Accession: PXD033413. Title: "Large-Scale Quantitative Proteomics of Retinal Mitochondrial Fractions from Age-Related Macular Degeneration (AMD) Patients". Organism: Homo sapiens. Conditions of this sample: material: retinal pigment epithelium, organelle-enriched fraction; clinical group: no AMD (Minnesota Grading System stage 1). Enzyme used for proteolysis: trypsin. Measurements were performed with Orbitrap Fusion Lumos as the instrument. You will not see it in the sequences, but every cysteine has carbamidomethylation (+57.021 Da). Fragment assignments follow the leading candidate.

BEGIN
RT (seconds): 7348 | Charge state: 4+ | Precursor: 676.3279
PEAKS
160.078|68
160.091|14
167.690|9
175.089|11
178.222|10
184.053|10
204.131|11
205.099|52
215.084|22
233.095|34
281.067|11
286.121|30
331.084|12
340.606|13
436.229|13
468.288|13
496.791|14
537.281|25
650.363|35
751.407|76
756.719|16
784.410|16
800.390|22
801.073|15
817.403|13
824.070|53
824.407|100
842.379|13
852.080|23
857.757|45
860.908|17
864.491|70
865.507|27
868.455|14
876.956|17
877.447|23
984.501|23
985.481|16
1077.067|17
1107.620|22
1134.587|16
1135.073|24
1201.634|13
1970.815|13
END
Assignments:
- y3+ +FNR, 436.229
- y4+ +T, 537.281
- y5+ +L, 650.363
- y6+ +T, 751.407
- y7+ +L, 864.491
- y8++ +K, 496.791
- y9+ +D, 1107.620
- y13++, 784.410
- y15++ +NA, 876.956
- y17++ +SK, 984.501
- y19++ +NA, 1077.067
- y20++ +D, 1134.587
- y20+++, 756.719
- y21+++ +M, 800.390
- y22+++ +A, 824.070
- y23+++ +T, 857.757
- b2+ +MT, 233.095
- y15-NH3++, 868.455
- b2-H2O+, 215.084
- b3-H2O+, 286.121
- a2+, 205.099
- y22+++ 13C, 824.407
What it could be:
#1 MTAMDNASKNASEMIDKLTLTFNR, 99%
Mods: none; Chemical formula: C112H188N32O39S3; Explained intensity: 66%; Backbone bonds with an ion: 15 of 23; Organism: Homo sapiens; Residues the ladder does not order: N6-A7, S8-K9, N10-A11, S12-I15, F22-R24